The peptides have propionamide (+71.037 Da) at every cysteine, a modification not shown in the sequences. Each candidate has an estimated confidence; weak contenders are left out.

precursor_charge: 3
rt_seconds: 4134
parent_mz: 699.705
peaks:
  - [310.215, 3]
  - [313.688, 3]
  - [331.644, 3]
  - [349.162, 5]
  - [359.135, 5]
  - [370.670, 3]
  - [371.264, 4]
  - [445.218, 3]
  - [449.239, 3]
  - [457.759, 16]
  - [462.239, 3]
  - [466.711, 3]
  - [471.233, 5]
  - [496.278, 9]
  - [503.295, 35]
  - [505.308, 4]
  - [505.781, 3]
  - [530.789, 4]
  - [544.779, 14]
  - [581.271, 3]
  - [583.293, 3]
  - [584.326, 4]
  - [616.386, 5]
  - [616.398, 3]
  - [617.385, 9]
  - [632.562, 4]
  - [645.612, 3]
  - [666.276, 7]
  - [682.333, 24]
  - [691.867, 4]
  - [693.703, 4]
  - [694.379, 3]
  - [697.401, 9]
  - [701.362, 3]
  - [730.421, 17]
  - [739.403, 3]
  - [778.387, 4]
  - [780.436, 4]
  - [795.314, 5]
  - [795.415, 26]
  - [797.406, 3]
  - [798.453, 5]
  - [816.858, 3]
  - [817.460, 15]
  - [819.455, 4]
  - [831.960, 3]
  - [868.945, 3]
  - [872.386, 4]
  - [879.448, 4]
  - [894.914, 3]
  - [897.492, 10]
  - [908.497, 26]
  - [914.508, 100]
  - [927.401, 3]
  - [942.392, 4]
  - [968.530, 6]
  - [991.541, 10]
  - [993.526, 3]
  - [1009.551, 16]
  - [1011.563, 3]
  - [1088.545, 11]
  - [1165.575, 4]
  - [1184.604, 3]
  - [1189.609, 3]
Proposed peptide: NPHLGYILTCPSNLGTGLR
Probability correct: 99%
Calculated monoisotopic mass: 2096.0837 Da
Explained intensity: 71%
Cleavages seen: 11 of 18
Protein: Creatine kinase B-type (CKB, P12277)
Protein's organism: Homo sapiens
Peak labels:
- 503.295: y5
- 616.386: y6
- 730.421: y7
- 817.460: y8
- 914.508: y9
- 457.759: y9²⁺
- 1088.545: y10
- 544.779: y10²⁺
- 1189.609: y11
- 349.162: b3
- 462.239: b4
- 682.333: b6
- 795.415: b7
- 908.497: b8
- 1009.551: b9
- 897.492: y9-NH3
- 449.239: y9-NH3²⁺
- 445.218: b4-NH3
- 778.387: b7-NH3
- 991.541: b9-H2O
- 496.278: b9-H2O²⁺
- 1165.575: b10-H2O
- 583.293: b10-H2O²⁺
- 693.703: precursor-H2O³⁺
- 471.233: internal HLGY

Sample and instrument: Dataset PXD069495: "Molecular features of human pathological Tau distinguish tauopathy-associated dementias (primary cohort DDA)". The sample was obtained from Homo sapiens. Experimental condition: material: cerebral cortex; clinical group: chronic traumatic encephalopathy; extract: sarkosyl-insoluble fraction. The enzyme used for digestion was trypsin. Instrument: timsTOF Pro.